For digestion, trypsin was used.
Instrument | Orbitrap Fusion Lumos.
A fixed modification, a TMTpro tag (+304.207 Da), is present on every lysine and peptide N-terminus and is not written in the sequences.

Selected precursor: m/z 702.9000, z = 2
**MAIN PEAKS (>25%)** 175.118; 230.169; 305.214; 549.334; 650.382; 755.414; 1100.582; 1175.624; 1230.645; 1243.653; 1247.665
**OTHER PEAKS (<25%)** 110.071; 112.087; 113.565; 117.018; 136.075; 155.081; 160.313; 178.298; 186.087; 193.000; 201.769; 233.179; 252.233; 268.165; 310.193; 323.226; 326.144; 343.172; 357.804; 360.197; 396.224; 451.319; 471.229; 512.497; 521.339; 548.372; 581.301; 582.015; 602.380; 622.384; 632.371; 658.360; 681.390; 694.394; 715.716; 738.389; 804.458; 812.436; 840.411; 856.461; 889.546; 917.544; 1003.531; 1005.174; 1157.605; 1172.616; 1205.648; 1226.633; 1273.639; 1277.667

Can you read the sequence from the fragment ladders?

With m/z 702.9000 and charge 2+, the precursor has a neutral mass of 1403.785 Da.

y ladder, read from the C-terminal end, beginning with water plus a proton (19.018):
y1 175.118: +156.100 = R
y3 360.197: +185.079 = a gap (could be A + N, or G + Q, in either order)
y? 658.360: +298.163 = a gap, left open
y? 755.414: +97.054 = P
y? 856.461: +101.047 = T
y? 1003.531: +147.070 = F
Gap between the last y ion and the whole peptide (MH+): 401.26 = P with the terminal +304.21

b-ion ladder, read starting at the N-terminus, from a single proton (1.007):
b2 549.334: +548.327 = a gap (could be F + P, or L/I + M, after taking off the terminal +304.21, in either order)
b3 650.382: +101.048 = T
b5 804.458: +154.076 = a gap (could be G + P, in either order)
b6 917.544: +113.086 = L/I

Across the two ladders, b 804.458 to the complement of y 658.360: 57.02 = G
Across the two ladders, b 917.544 to the complement of y 360.197: 128.06 = Q

Together the steps give PFTPGLQ[gap 185.079]R, with each open stretch written as its mass. Each L may be isoleucine.

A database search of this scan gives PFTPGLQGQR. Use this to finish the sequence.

Gap 185.079 -> GQ (185.080)
Calculated mass 1403.785 Da; observed 1403.785 Da.

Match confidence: confident
Fragment annotation:
175.118  y1 +R
360.197  y3 +GQ
658.360  y6 +GLQ
755.414  y7 +P
856.461  y8 +T
1003.531  y9 +F
549.334  b2 +PF
650.382  b3 +T
804.458  b5 +PG
917.544  b6 +L
343.172  y3-17
471.229  y4-17
738.389  y7-17
632.371  b3-18
521.339  a2
622.384  a3
889.546  a6
268.165  PGL internal
396.224  PGLQ internal
581.301  PGLQGQ internal
112.087  imm(R-17)
305.214  intact tag